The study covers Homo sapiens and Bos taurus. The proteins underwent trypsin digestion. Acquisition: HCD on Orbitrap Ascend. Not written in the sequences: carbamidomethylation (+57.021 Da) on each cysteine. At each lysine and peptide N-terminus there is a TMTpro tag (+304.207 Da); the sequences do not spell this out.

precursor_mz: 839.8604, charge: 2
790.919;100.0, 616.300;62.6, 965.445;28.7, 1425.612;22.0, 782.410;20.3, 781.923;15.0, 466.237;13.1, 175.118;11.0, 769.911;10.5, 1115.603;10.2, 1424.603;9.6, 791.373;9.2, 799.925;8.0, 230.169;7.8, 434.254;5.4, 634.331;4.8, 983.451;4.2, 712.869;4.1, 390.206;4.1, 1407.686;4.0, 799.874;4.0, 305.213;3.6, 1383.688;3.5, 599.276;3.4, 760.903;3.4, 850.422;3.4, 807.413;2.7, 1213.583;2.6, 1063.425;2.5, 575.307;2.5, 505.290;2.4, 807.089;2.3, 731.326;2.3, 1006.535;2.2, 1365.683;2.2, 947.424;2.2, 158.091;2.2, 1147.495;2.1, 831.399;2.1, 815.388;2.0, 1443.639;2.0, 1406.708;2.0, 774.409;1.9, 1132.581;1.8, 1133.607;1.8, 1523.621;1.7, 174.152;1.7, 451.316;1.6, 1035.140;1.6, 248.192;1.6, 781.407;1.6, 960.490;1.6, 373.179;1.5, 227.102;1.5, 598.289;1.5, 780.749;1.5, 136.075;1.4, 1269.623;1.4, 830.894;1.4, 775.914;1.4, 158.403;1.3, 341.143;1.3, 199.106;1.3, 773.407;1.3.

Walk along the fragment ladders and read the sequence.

With m/z 839.8604 and charge 2+, the precursor has a neutral mass of 1677.706 Da.

From the C-terminus, the y series, with water plus one proton (19.018) as its origin:
y1 175.118: +156.100 = R
y3 390.206: +215.088 = perhaps N + T, or Q + S (order unknown)
y5 616.300: +226.094 = perhaps E + P (order unknown)
y6 731.326: +115.026 = D
How far from the last y ion to MH+? 947.39 = a gap, left open

b ladder from the N-terminus, baseline proton = 1.007:
b1 434.254: +433.247 = E with the terminal +304.21
b2 505.290: +71.036 = A
b3 634.331: +129.041 = E
b4 781.407: +147.076 = F
b ion 1063.425: +282.018 = a gap, left open

Given the precursor mass, the b ion at 781.407 and the y ion at 731.326 break bonds that are 166.99 apart: S(+79.97)

So far the sequence reads EAEFS[Phospho]D<226.094><215.088>R, with masses in place of the unread parts.

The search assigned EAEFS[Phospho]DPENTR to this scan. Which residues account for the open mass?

226.094: PE, 226.095 by calculation
215.088: NT, 215.091 by calculation
Its calculated mass is 1677.721 Da, and the precursor gives 1677.706.

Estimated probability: 99%
Identified fragments: 158.091 y1-NH3; 175.118 y1; 305.213 tag ion; 341.143 internal PEN; 373.179 y3-NH3; 390.206 y3; 434.254 b1; 505.290 b2; 598.289 y5-H2O; 599.276 y5-NH3; 616.300 y5; 634.331 b3; 731.326 y6; 781.407 b4; 850.422 b5-H3PO4; 947.424 y8-H3PO4; 965.445 b6-H3PO4; 1063.425 b6; 1147.495 y10-H3PO4